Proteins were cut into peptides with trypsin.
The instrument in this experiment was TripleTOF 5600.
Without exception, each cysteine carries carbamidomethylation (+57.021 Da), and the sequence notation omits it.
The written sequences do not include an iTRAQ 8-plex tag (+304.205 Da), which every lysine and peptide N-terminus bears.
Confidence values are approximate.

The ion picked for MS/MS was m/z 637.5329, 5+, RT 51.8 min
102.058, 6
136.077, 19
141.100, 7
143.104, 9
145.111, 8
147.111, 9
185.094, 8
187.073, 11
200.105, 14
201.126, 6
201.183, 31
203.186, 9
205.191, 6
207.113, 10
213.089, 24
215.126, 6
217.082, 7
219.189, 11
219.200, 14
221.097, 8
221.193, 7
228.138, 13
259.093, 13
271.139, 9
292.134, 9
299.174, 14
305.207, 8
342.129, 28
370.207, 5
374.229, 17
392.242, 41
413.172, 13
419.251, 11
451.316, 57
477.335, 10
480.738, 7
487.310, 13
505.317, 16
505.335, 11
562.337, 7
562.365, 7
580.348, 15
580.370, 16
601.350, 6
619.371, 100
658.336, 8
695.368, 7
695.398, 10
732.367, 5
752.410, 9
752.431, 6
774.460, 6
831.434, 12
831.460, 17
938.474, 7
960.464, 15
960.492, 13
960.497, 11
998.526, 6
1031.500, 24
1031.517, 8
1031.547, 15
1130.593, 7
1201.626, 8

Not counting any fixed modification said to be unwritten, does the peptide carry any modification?
The answer is no.

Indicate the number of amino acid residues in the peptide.
The peptide has 26 residues.

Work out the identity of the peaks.
m/z 451.32: y1
m/z 580.37: y2
m/z 695.40: y3
m/z 752.41: y4
m/z 938.47: y6
m/z 392.24: b1
m/z 505.34: b2
m/z 619.37: b3
m/z 831.46: b5
m/z 960.49: b6
m/z 1031.52: b7
m/z 1130.59: b8
m/z 1201.63: b9
m/z 487.31: b2-H2O
m/z 601.35: b3-H2O
m/z 477.34: a2
m/z 187.07: GE internal
m/z 271.14: QAA internal
m/z 342.13: PDE internal
m/z 370.21: AAVQ internal
m/z 136.08: Imm-Y

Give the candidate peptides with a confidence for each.
SINPDEAVAYGAAVQAAILSGEGDEK
Match probability: 99%

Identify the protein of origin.
Heat shock 70 kDa protein (Ahy_A01g001390, A0A445EN20), residues 367 to 392; number of other genes with the same peptide: 1.

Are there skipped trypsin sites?
Count: 0.

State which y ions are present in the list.
y1, y2, y3, y4 and y6.

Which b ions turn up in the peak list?
b1, b2, b3, b5, b6, b7, b8 and b9.